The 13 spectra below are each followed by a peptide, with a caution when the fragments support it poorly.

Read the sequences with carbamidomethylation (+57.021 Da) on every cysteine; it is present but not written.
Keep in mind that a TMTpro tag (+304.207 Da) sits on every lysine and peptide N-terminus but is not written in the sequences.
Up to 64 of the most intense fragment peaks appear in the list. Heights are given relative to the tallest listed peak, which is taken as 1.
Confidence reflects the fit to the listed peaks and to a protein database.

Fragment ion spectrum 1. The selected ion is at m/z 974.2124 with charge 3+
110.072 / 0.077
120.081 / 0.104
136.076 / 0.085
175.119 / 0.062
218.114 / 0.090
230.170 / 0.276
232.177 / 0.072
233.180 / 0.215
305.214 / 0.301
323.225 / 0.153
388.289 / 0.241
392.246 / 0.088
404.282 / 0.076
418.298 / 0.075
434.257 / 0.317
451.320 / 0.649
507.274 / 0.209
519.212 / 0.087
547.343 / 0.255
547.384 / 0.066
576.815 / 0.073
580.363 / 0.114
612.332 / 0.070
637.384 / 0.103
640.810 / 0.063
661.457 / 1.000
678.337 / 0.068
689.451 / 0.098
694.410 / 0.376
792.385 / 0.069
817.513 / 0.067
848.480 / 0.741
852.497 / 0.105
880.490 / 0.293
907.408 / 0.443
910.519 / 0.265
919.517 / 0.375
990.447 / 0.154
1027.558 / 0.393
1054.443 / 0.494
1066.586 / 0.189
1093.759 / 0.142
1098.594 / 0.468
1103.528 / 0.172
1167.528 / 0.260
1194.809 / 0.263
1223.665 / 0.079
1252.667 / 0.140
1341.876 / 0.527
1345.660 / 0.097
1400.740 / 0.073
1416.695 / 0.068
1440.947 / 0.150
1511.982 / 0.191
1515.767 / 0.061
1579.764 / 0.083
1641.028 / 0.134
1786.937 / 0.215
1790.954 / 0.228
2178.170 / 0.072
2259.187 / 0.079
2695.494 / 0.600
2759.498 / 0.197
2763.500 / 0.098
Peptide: SDGNNDM(ox)LLEAVFTKPLK
ID confidence: confident, 99%
Molecular formula: C111[13C]21H217N25[15N]6O39S; Error: -1.5 ppm; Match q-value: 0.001; Source protein: DNA mismatch repair protein (MSH2, A0A9F2NCJ2)
Explained peaks: 120.081 is immonium F | 305.214 is cleaved tag | 392.246 is b1 | 451.320 is y1 | 507.274 is b2 | 547.384 is y4++ | 661.457 is y3 | 678.337 is b4 | 792.385 is b5 | 907.408 is b6 | 990.447 is b7-CH4SO | 1054.443 is b7 | 1093.759 is y4 | 1103.528 is b8-CH4SO | 1167.528 is b8 | 1194.809 is y5 | 1341.876 is y6 | 1345.660 is b10-CH4SO | 1416.695 is b11-CH4SO | 1440.947 is y7 | 1511.982 is y8 | 1515.767 is b12-CH4SO | 1579.764 is b12 | 1641.028 is y9

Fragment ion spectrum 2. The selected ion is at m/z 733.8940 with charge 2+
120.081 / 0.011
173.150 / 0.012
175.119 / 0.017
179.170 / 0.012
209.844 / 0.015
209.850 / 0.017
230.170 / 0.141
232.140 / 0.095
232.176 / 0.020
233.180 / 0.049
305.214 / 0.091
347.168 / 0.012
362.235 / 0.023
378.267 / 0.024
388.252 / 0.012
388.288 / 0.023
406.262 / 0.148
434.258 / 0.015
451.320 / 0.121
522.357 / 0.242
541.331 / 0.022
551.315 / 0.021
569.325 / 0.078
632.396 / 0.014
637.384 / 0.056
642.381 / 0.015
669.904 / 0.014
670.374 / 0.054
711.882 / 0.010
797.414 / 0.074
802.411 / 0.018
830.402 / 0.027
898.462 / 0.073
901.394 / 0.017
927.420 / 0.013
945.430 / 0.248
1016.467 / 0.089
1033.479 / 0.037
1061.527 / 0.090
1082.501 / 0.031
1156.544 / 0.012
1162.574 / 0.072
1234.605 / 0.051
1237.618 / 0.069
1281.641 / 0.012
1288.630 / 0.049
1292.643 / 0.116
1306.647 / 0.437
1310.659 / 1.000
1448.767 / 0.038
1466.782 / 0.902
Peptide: TYTCDAK
ID confidence: confident, 99%
Molecular formula: C51[13C]14H105N11[15N]4O20S; Error: +0.2 ppm; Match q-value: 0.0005; Source protein: Titin (TTN, A0A9F5I8Y1)
Explained peaks: 305.214 is cleaved tag | 378.267 is a1 | 406.262 is b1 | 451.320 is y1 | 522.357 is y2 | 541.331 is a2 | 551.315 is b2-H2O | 569.325 is b2 | 637.384 is y3 | 642.381 is a3 | 670.374 is b3 | 797.414 is y4 | 802.411 is a4 | 830.402 is b4 | 898.462 is y5 | 927.420 is b5-H2O | 945.430 is b5 | 1016.467 is b6 | 1061.527 is y6 | 1466.782 is precursor

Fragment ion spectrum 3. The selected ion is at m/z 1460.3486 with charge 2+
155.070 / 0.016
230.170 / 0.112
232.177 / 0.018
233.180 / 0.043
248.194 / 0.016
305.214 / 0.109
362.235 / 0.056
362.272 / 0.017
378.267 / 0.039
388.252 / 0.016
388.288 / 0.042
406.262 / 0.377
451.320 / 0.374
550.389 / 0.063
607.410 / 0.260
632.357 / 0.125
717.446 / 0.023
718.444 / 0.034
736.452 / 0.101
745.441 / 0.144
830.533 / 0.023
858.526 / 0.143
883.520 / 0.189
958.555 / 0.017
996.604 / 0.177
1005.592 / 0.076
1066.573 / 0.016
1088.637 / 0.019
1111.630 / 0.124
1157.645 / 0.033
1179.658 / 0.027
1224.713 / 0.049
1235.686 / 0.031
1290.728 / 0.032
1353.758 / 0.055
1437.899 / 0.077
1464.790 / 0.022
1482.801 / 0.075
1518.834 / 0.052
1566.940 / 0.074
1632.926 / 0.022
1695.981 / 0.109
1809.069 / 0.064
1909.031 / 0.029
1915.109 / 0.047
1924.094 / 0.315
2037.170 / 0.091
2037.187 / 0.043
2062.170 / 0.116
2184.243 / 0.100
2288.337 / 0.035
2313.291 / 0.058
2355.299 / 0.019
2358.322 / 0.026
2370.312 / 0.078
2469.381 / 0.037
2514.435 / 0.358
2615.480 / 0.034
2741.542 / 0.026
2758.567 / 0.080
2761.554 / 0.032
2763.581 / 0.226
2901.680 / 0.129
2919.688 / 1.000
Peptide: TPELIFKEEIDIFEGVK
ID confidence: confident, 99%
Molecular formula: C118[13C]21H222N22[15N]6O38; Error: -0.0 ppm; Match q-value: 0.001; Source protein: succinate--CoA ligase (GDP-forming) (SUCLG2, A0A9F2W941)
Explained peaks: 305.214 is cleaved tag | 378.267 is a1 | 406.262 is b1 | 451.320 is y1 | 550.389 is y2 | 607.410 is y3 | 632.357 is b3 | 717.446 is a4 | 718.444 is y4-H2O | 736.452 is y4 | 745.441 is b4 | 830.533 is a5 | 858.526 is b5 | 883.520 is y5 | 996.604 is y6 | 1005.592 is b6 | 1111.630 is y7 | 1224.713 is y8 | 1353.758 is y9 | 1437.899 is b7 | 1464.790 is y10-H2O | 1482.801 is y10 | 1566.940 is b8 | 1695.981 is b9 | 1809.069 is b10 | 1915.109 is y11 | 1924.094 is b11 | 2037.170 is b12 | 2062.170 is y12 | 2184.243 is b13 | 2288.337 is y14 | 2313.291 is b14 | 2370.312 is b15 | 2469.381 is b16 | 2514.435 is y16 | 2919.688 is precursor

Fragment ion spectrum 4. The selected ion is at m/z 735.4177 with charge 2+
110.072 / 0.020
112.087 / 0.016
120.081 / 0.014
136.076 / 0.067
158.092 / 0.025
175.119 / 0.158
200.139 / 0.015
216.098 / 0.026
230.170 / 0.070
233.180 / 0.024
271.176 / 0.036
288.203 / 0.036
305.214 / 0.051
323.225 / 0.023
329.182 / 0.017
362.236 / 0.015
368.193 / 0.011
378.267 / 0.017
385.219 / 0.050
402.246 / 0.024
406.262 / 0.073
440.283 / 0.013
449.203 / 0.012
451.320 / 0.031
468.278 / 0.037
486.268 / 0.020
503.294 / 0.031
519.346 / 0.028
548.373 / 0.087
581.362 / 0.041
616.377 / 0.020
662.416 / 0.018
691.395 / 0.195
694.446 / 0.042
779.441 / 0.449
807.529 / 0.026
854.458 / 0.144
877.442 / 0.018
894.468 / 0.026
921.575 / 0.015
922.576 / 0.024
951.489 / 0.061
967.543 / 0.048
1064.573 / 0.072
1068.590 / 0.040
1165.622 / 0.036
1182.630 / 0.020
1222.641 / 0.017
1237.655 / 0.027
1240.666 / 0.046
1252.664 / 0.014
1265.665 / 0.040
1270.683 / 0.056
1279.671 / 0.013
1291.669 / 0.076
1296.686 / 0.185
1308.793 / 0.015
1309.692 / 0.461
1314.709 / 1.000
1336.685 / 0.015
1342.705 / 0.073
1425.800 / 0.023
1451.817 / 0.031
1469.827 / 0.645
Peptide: TLGDYITNLR
ID confidence: confident, 99%
Molecular formula: C59[13C]7H109N15[15N]2O20; Error: -0.1 ppm; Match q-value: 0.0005; Source protein: Ferritin (LOC103067868, A0A9F2R4N3)
Explained peaks: 112.087 is immonium R-NH3 | 136.076 is immonium Y | 158.092 is y1-NH3 | 175.119 is y1 | 271.176 is y2-NH3 | 288.203 is y2 | 305.214 is cleaved tag | 329.182 is int(ITN) | 378.267 is a1 | 385.219 is y3-NH3 | 402.246 is y3 | 406.262 is b1 | 449.203 is int(LGDY) | 486.268 is y4-NH3 | 503.294 is y4 | 519.346 is b2 | 548.373 is a3 | 616.377 is y5 | 691.395 is b4 | 779.441 is y6 | 854.458 is b5 | 877.442 is y7-NH3 | 894.468 is y7 | 951.489 is y8 | 967.543 is b6 | 1064.573 is y9 | 1068.590 is b7 | 1182.630 is b8 | 1469.827 is precursor

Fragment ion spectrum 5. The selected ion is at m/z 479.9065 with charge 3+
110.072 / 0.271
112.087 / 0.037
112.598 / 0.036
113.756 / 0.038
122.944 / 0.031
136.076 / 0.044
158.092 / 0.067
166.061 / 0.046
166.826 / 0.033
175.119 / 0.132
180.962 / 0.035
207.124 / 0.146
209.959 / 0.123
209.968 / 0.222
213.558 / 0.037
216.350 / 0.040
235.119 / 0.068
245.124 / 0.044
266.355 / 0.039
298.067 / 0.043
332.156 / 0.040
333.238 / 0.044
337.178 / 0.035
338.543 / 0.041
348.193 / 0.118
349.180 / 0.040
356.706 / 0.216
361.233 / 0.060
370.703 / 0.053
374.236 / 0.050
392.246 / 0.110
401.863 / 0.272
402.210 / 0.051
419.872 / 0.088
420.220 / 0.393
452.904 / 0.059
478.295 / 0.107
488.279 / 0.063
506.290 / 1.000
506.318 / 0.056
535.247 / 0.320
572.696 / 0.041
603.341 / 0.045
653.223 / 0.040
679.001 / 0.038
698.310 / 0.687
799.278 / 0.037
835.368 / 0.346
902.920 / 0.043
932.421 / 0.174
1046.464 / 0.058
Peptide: SNPHYDASSR
ID confidence: confident, 99%
Molecular formula: C54[13C]7H93N17[15N]2O21; Error: +0.5 ppm; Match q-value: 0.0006; Source protein: Thymocyte nuclear protein 1 (THYN1, A0A9F5N051)
Explained peaks: 110.072 is immonium H | 112.087 is immonium R-NH3 | 136.076 is immonium Y | 158.092 is y1-NH3 | 175.119 is y1 | 207.124 is int(PH-CO) | 235.119 is int(PH) | 245.124 is y2-NH3 | 332.156 is y3-NH3 | 349.180 is y3 | 370.703 is b4++ | 392.246 is b1 | 402.210 is y4-H2O | 420.220 is y4 | 478.295 is a2 | 488.279 is b2-H2O | 506.290 is b2 | 535.247 is y5 | 603.341 is b3 | 698.310 is y6 | 835.368 is y7 | 932.421 is y8 | 1046.464 is y9

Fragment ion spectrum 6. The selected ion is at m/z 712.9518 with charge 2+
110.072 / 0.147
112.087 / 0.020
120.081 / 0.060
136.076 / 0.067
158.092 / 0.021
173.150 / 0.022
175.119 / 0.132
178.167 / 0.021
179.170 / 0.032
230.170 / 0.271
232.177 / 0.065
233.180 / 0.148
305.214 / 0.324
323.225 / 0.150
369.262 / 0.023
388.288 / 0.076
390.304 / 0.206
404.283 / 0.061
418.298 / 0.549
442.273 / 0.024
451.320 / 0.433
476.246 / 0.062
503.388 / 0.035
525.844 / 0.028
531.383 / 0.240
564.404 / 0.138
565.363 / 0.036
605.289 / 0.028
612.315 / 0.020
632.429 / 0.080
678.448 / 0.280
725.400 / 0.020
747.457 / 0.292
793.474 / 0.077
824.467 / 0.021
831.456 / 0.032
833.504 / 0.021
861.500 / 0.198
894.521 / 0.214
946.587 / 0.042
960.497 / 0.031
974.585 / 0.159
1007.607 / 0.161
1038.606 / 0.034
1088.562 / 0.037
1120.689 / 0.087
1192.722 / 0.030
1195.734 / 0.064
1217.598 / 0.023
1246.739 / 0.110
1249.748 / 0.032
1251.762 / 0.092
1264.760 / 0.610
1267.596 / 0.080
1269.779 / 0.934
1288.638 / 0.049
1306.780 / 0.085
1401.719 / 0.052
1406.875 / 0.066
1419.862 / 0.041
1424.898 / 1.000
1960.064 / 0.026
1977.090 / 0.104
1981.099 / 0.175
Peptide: LITDNLK
ID confidence: possible, 50%
Competing matches: ILTDNLK (possible, 50%)
I/L variants: identical fragment masses.
Explained peaks (first sequence): 305.214 is cleaved tag | 390.304 is a1 | 418.298 is b1 | 451.320 is y1 | 503.388 is a2 | 531.383 is b2 | 564.404 is y2 | 632.429 is b3 | 678.448 is y3 | 747.457 is b4 | 793.474 is y4 | 833.504 is a5 | 861.500 is b5 | 894.521 is y5 | 946.587 is a6 | 974.585 is b6 | 1007.607 is y6 | 1424.898 is precursor

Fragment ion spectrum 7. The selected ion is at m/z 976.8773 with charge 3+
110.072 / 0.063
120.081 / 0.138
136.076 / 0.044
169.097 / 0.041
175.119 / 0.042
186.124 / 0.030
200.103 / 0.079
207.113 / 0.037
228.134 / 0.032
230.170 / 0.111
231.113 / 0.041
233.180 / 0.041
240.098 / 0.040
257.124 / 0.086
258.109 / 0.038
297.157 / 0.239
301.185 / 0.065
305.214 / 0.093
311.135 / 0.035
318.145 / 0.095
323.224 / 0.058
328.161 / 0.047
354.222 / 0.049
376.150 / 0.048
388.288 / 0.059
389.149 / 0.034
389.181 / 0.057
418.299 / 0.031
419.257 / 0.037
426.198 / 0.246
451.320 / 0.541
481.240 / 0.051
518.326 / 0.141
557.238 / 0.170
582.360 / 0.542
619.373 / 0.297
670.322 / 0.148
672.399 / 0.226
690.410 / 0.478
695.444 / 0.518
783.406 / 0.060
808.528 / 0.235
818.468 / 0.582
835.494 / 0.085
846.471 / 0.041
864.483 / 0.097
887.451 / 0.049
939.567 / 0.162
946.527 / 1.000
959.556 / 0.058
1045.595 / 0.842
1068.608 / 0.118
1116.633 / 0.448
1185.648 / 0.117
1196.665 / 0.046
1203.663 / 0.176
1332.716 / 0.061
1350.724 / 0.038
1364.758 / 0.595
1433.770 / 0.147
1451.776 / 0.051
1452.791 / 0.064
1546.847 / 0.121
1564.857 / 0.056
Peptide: NVTAQQVASFTLPAQEMIIMK
ID confidence: confident, 99%
Molecular formula: C118[13C]14H220N28[15N]4O37S2; Error: -0.3 ppm; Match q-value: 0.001; Source protein: F-box/WD repeat-containing protein 12 isoform X1 (FBXW12, A0A9F5J144)
Explained peaks: 120.081 is immonium F | 169.097 is int(PA) | 200.103 is int(AQ) | 228.134 is int(QV) | 240.098 is int(QE-H2O) | 257.124 is int(QQ) | 258.109 is int(QE) | 297.157 is int(PAQ) | 305.214 is cleaved tag | 328.161 is int(AQQ) | 389.149 is int(QEM) | 419.257 is b1 | 426.198 is int(PAQE) | 451.320 is y1 | 518.326 is b2 | 557.238 is int(PAQEM) | 582.360 is y2 | 619.373 is b3 | 670.322 is int(PAQEMI) | 672.399 is b4-H2O | 690.410 is b4 | 695.444 is y3 | 808.528 is y4 | 818.468 is b5 | 939.567 is y5 | 946.527 is b6 | 1045.595 is b7 | 1068.608 is y6 | 1116.633 is b8 | 1185.648 is b9-H2O | 1196.665 is y7 | 1203.663 is b9 | 1332.716 is b10-H2O | 1350.724 is b10 | 1364.758 is y9 | 1433.770 is b11-H2O | 1451.776 is b11 | 1452.791 is b11 13C | 1546.847 is b12-H2O | 1564.857 is b12

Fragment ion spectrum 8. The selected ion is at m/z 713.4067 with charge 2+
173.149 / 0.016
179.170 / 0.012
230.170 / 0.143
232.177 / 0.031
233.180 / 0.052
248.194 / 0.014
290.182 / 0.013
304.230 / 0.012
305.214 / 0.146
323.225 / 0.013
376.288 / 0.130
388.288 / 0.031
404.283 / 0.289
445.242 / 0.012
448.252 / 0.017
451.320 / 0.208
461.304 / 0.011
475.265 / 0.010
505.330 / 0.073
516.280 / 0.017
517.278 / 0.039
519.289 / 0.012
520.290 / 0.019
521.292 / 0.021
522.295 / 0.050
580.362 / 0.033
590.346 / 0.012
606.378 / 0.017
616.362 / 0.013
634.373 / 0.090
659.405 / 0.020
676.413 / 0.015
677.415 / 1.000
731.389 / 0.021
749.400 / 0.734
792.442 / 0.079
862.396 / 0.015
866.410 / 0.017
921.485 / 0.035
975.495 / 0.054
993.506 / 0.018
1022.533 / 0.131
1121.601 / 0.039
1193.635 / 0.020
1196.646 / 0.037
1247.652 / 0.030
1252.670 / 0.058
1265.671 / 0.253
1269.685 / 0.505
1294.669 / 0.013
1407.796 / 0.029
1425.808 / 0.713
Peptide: VTEDPEK
ID confidence: confident, 99%
Molecular formula: C50[13C]14H106N10[15N]4O21; Error: -1.4 ppm; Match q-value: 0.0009; Source protein: Nicotinate phosphoribosyltransferase (NAPRT, A0A9F2RF24)
Explained peaks: 305.214 is cleaved tag | 376.288 is a1 | 404.283 is b1 | 451.320 is y1 | 505.330 is b2 | 580.362 is y2 | 606.378 is a3 | 616.362 is b3-H2O | 634.373 is b3 | 659.405 is y3-H2O | 677.415 is y3 | 731.389 is b4-H2O | 749.400 is b4 | 792.442 is y4 | 921.485 is y5 | 975.495 is b6 | 1022.533 is y6 | 1425.808 is precursor

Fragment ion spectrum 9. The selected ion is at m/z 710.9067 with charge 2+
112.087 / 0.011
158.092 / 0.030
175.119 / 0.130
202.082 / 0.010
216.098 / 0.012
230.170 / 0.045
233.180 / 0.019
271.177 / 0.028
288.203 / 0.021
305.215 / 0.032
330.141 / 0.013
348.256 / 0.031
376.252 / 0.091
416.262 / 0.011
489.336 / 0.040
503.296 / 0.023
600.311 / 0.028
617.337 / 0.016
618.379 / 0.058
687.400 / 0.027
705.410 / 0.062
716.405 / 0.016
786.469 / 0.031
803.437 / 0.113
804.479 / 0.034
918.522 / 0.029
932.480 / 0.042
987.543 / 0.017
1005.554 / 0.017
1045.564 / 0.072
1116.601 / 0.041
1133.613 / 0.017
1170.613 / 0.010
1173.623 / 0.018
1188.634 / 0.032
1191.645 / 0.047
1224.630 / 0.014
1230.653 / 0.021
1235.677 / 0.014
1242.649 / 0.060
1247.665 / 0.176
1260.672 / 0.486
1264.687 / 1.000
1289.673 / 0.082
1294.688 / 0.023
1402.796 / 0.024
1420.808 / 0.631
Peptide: ALESVNSQLR
ID confidence: confident, 99%
Molecular formula: C54[13C]7H106N16[15N]2O20; Error: -1.3 ppm; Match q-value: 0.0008; Source protein: Cytosolic 5'-nucleotidase 1A (NT5C1A, A0A9F2WI45)
Explained peaks: 112.087 is immonium R-NH3 | 158.092 is y1-NH3 | 175.119 is y1 | 271.177 is y2-NH3 | 288.203 is y2 | 305.215 is cleaved tag | 330.141 is int(NSQ) | 348.256 is a1 | 376.252 is b1 | 416.262 is y3 | 489.336 is b2 | 503.296 is y4 | 600.311 is y5-NH3 | 617.337 is y5 | 618.379 is b3 | 687.400 is b4-H2O | 705.410 is b4 | 716.405 is y6 | 786.469 is b5-H2O | 803.437 is y7 | 804.479 is b5 | 918.522 is b6 | 932.480 is y8 | 987.543 is b7-H2O | 1005.554 is b7 | 1045.564 is y9 | 1133.613 is b8 | 1420.808 is precursor

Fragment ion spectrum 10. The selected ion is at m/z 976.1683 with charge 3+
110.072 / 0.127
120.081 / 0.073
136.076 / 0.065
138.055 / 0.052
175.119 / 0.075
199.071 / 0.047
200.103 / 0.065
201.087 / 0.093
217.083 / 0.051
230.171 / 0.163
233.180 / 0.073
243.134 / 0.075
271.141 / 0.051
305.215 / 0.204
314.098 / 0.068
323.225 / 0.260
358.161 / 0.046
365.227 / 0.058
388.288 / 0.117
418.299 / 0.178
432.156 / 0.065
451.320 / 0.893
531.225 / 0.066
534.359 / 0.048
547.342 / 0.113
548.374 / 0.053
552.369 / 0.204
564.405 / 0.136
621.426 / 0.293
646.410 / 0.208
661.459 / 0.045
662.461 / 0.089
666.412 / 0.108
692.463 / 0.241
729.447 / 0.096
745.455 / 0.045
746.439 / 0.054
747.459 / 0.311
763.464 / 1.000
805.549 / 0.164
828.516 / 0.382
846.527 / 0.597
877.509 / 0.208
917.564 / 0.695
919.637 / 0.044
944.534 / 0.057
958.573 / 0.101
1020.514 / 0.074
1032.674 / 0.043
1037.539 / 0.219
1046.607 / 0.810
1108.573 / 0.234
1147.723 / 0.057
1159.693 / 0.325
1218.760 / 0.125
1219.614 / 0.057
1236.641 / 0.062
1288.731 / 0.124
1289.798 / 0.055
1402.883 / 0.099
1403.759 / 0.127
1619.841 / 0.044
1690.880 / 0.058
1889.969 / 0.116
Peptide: IEVTVAELEDSEAQACNPNTK
ID confidence: confident, 99%
Molecular formula: C111[13C]14H206N28[15N]4O45S; Error: -1.9 ppm; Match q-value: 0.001; Source protein: Apoptosis regulator BAX (LOC103058396, A0A9F2R498)
Explained peaks: 199.071 is int(SE-H2O) | 200.103 is int(AQ) | 201.087 is int(AE) | 217.083 is int(SE) | 243.134 is int(EL) | 271.141 is int(AQA) | 305.215 is cleaved tag | 358.161 is int(LED) | 418.299 is b1 | 451.320 is y1 | 534.359 is y2-H2O | 547.342 is b2 | 552.369 is y2 | 646.410 is b3 | 666.412 is y3 | 729.447 is b4-H2O | 745.455 is y4-H2O | 746.439 is y4-NH3 | 747.459 is b4 | 763.464 is y4 | 828.516 is b5-H2O | 846.527 is b5 | 877.509 is y5 | 917.564 is b6 | 1020.514 is y6-NH3 | 1037.539 is y6 | 1046.607 is b7 | 1108.573 is y7 | 1159.693 is b8 | 1219.614 is y8-NH3 | 1236.641 is y8 | 1288.731 is b9 | 1403.759 is b10 | 1619.841 is b12 | 1690.880 is b13 | 1889.969 is b15

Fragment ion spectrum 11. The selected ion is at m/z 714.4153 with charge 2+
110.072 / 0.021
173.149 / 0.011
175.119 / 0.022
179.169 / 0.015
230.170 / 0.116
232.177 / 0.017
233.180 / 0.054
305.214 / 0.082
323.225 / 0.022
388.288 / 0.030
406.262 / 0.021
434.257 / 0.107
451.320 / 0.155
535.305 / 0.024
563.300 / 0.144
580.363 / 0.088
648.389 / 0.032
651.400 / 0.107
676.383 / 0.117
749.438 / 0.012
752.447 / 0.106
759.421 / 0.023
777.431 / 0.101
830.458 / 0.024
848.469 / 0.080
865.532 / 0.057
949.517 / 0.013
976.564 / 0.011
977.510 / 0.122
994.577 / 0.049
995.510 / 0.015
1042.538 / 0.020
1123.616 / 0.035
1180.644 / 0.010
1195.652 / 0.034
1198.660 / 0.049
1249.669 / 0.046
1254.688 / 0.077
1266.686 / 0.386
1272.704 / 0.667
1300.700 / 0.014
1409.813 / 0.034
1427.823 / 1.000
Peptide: EELTAEK
ID confidence: confident, 99%
Molecular formula: C50[13C]14H108N10[15N]4O21; Error: -0.3 ppm; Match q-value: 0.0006; Source protein: Biliverdin reductase A (BLVRA, A0A9F2QW35)
Explained peaks: 305.214 is cleaved tag | 406.262 is a1 | 434.257 is b1 | 451.320 is y1 | 535.305 is a2 | 563.300 is b2 | 580.363 is y2 | 648.389 is a3 | 651.400 is y3 | 676.383 is b3 | 749.438 is a4 | 752.447 is y4 | 759.421 is b4-H2O | 777.431 is b4 | 830.458 is b5-H2O | 848.469 is b5 | 865.532 is y5 | 949.517 is a6 | 976.564 is y6-H2O | 977.510 is b6 | 994.577 is y6 | 1427.823 is precursor

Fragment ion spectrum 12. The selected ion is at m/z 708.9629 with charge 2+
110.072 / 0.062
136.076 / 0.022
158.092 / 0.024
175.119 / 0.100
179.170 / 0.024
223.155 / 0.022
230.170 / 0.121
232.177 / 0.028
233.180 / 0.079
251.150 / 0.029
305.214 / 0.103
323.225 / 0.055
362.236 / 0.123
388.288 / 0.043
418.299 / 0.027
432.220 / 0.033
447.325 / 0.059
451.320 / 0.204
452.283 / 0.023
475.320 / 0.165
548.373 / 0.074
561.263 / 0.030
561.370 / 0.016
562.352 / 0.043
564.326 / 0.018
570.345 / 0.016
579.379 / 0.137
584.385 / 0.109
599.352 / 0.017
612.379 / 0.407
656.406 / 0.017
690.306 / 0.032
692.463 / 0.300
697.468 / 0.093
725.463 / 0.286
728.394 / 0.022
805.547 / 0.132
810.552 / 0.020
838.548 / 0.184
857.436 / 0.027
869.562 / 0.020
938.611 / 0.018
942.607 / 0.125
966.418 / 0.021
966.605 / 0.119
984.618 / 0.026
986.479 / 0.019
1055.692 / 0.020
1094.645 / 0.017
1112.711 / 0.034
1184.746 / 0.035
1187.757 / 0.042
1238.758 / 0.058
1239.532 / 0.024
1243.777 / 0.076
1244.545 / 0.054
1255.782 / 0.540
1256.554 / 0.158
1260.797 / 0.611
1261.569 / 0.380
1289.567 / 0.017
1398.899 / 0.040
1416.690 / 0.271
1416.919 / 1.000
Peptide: GLHILQK
ID confidence: confident, 99%
Molecular formula: C53[13C]14H115N13[15N]4O15; Error: +0.2 ppm; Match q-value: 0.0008; Source protein: von Willebrand factor A domain-containing protein 7-like (LOC112541839, A0A9F5J7N9)
Explained peaks: 110.072 is immonium H | 305.214 is cleaved tag | 362.236 is b1 | 447.325 is a2 | 451.320 is y1 | 475.320 is b2 | 561.370 is y2-H2O | 562.352 is y2-NH3 | 579.379 is y2 | 584.385 is a3 | 612.379 is b3 | 692.463 is y3 | 697.468 is a4 | 725.463 is b4 | 805.547 is y4 | 810.552 is a5 | 838.548 is b5 | 938.611 is a6 | 942.607 is y5 | 966.605 is b6 | 1055.692 is y6 | 1416.919 is precursor

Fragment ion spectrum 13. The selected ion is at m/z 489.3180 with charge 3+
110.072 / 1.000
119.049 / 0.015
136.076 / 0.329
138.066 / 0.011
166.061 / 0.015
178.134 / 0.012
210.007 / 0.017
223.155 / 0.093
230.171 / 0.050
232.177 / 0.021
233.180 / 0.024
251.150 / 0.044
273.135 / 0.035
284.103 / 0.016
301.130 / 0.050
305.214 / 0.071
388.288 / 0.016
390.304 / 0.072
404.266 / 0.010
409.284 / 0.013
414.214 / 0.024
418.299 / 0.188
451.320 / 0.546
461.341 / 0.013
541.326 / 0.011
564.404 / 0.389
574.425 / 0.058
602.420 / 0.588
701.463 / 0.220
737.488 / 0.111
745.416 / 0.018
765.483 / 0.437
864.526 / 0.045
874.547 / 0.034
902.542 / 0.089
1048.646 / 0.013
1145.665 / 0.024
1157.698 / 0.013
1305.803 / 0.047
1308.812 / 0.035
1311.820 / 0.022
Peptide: IALYHIK
ID confidence: confident, 99%
Molecular formula: C58[13C]14H118N12[15N]4O15; Error: +0.5 ppm; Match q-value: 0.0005; Source protein: Cytochrome c oxidase subunit 4 (LOC103060447, A0A9F2KVP4)
Explained peaks: 110.072 is immonium H | 136.076 is immonium Y | 223.155 is int(HI-CO) | 251.150 is int(HI) | 273.135 is int(YH-CO) | 301.130 is int(YH) | 305.214 is cleaved tag | 390.304 is a1 | 414.214 is int(LYH) | 418.299 is b1 | 451.320 is y1 | 461.341 is a2 | 564.404 is y2 | 574.425 is a3 | 602.420 is b3 | 701.463 is y3 | 737.488 is a4 | 765.483 is b4 | 864.526 is y4 | 874.547 is a5 | 902.542 is b5 | 1048.646 is y6

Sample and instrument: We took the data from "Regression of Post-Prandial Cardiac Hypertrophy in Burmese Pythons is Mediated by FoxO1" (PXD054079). The material is from Python bivittatus. The protease used was trypsin. Measured on Q Exactive HF-X. Processing: isotope clusters collapsed and converted to charge 1; other peaks left as measured.